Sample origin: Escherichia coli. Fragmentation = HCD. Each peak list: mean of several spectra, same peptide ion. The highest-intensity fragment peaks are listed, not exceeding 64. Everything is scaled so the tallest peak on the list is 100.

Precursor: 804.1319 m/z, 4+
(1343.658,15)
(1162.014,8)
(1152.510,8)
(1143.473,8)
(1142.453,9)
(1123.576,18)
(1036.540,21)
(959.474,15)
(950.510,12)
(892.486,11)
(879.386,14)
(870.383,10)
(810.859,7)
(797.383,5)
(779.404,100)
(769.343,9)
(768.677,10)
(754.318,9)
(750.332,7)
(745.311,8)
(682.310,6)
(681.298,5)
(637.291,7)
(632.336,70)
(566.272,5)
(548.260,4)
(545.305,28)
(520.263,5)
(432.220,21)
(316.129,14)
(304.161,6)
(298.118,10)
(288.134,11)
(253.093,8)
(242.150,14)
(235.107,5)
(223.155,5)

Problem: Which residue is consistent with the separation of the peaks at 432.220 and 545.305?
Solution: For a gap of 113.085, the match is leucine or isoleucine (L/I), with residue mass 113.084.

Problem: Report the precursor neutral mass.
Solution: 3212.498 Da, which is the difference m/z − 1.00728 multiplied by 4.

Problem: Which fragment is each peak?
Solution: y2 at 304.161, y3 at 432.220, y4 at 545.305, y5 at 632.336, y6 at 779.404, y7 at 892.486, y9 at 1036.540, y10 at 1123.576, y12 at 1343.658, b2 at 316.129, b4 at 566.272, b5 at 681.298, b9 at 1142.453, b12++ at 754.318, b13++ at 810.859, b14++ at 879.386, b2-H2O at 298.118, b4-H2O at 548.260, b12-H2O++ at 745.311, b14-H2O++ at 870.383, b20-H2O++ at 1152.510, a2 at 288.134, internal FS at 235.107, internal LQ at 242.150, internal HD at 253.093, b9 M+1 at 1143.473

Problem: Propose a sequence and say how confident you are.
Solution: EWLHDSQMDLHDIHIGYSSGIFSLQER
P(correct): 99%

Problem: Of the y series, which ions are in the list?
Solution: y2, y3, y4, y5, y6, y7, y9, y10 and y12.

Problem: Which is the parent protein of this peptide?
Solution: Biosynthetic arginine decarboxylase (speA, P21170), residues 419 to 445.

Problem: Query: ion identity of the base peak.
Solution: That peak, m/z 779.404, is y6: the last 6 residues (FSLQER), charge 1+.

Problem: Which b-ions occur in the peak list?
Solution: b2, b4, b5, b9, b12, b13 and b14.